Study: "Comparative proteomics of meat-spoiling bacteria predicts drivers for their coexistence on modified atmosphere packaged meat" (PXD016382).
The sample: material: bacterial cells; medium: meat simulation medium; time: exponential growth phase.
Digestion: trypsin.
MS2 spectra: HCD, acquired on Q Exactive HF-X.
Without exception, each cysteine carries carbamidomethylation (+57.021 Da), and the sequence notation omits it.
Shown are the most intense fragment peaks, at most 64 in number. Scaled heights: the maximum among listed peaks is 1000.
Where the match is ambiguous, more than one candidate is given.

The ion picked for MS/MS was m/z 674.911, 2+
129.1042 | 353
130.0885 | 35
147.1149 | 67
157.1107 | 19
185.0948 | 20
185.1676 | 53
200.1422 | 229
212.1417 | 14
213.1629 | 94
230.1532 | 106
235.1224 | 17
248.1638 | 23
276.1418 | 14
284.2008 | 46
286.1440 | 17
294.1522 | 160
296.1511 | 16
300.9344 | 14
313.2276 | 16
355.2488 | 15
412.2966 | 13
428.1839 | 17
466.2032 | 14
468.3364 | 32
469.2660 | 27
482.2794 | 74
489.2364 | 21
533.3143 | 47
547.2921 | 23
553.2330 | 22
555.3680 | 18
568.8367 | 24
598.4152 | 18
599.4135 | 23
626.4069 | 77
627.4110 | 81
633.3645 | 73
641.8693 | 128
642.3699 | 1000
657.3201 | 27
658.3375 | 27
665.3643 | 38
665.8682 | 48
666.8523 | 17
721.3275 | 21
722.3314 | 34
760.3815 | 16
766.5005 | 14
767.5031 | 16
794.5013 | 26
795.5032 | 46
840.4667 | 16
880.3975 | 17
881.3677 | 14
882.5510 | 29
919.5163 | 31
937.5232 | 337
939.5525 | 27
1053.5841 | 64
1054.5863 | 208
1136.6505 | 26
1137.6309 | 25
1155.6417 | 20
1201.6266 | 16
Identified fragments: y1 (147.11), y2 (248.16), y4 (482.28), y8 (840.47), y9 (937.52), y9++ (469.27), y10++ (533.31), y11 (1136.65), y11++ (568.84), b2 (213.16), b3 (284.20), b4 (412.30), y1-H2O (129.10), y1-NH3 (130.09), y2-H2O (230.15), y9-H2O (919.52), a2 (185.17), IAK internal (313.23)
Proposed peptide: VIAKPGSITPHTK
Est. probability: 50%
Alternatives: VLAKPGSITPHTK, probability 50%
I/L variants: identical fragment masses.